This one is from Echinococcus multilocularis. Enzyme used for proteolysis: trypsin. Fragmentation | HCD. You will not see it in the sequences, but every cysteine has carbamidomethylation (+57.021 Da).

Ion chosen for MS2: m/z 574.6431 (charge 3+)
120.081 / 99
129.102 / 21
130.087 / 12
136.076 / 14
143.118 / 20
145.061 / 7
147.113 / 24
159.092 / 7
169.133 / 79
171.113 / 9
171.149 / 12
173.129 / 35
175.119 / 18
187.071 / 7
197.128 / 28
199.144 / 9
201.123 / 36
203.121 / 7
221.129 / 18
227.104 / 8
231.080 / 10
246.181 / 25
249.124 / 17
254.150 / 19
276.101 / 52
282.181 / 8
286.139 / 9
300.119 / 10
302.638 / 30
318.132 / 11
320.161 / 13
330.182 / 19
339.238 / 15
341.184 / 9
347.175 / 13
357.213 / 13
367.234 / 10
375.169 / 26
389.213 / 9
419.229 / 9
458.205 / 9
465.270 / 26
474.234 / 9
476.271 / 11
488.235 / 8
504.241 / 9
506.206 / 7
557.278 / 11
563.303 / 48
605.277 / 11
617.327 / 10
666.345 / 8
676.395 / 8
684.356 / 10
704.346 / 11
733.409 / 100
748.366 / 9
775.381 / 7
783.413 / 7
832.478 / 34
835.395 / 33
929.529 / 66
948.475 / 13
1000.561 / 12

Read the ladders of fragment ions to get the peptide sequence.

Precursor m/z 574.6431, charge 3+, neutral mass 1720.907 Da.

In the y series, reading runs from the C-terminus and begins at water plus a proton (19.018):
y1 147.113: +128.095 = K
y2 246.181: +99.068 = V
y4 476.271: +230.090 = tentatively E + T, or M + V, order unknown
y5 563.303: +87.032 = S
y6 676.395: +113.092 = L/I
y7 733.409: +57.014 = G
y8 832.478: +99.069 = V
y9 929.529: +97.051 = P
y10 1000.561: +71.032 = A
Final y -> MH+: 721.35 = an open gap

b series from the N-terminal end, starting value H+ (1.007):
b2 145.061: +144.054 = tentatively G + S, order unknown
b3 276.101: +131.040 = M
b4 375.169: +99.068 = V
b5 474.234: +99.065 = V

From b 474.234, y 1000.561 and the neutral mass: 248.13 = tentatively F + T, order unknown

Partial sequence: [gap 144.054]MVV[gap 248.13]APVGLS[gap 230.090]VK. Each L may be isoleucine.

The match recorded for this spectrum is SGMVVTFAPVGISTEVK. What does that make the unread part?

The gap of 144.054 is SG, calculated 144.053.
The gap of 248.13 is TF, calculated 248.116.
The gap of 230.090 is TE, calculated 230.090.
Calculated mass 1720.907 Da; observed 1720.907 Da.

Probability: 99%
What each peak is: 147.113: y1 +K, 246.181: y2 +V, 476.271: y4 +TE, 563.303: y5 +S, 676.395: y6 +I, 733.409: y7 +G, 832.478: y8 +V, 929.529: y9 +P, 465.270: y9^2+, 1000.561: y10 +A, 145.061: b2 +SG, 276.101: b3 +M, 375.169: b4 +V, 474.234: b5 +V, 129.102: y1-H2O, 130.087: y1-NH3, 357.213: y3-H2O, 330.182: y6-NH3^2+, 557.278: b6-H2O, 704.346: b7-H2O, 775.381: b8-H2O, 347.175: a4, 143.118: int GI-CO, 169.133: int PV-CO, 171.113: int GI, 171.149: int VV-CO, 173.129: int VT-CO, 197.128: int PV, 199.144: int VV, 201.123: int VT, 221.129: int TF-CO, 249.124: int TF, 254.150: int PVG, 300.119: int STE-H2O, 318.132: int STE, 320.161: int TFA, 367.234: int PVGI, 419.229: int VTFA, 120.081: immonium F